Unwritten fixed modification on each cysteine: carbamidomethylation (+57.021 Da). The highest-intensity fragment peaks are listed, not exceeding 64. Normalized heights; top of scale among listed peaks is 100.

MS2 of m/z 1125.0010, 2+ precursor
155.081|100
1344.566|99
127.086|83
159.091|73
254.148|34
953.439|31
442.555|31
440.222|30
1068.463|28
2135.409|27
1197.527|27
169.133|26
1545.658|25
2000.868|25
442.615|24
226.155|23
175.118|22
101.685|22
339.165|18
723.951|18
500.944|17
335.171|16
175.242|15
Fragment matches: y1 +R = 175.118; b2 +GP = 155.081; b3 +V = 254.148; b4 +W = 440.222; a2 = 127.086; a3 = 226.155; Imm-W = 159.091
Peptide candidates:
* GPVWSNSLFEDAAEFGYGM[+15.9949]R	0.60

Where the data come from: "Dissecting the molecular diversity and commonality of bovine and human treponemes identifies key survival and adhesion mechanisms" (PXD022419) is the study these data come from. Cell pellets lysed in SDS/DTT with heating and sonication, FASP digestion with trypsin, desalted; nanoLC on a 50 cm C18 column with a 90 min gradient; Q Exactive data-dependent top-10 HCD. The sample: material: cell pellet. For digestion, trypsin was used. Instrument = Q Exactive.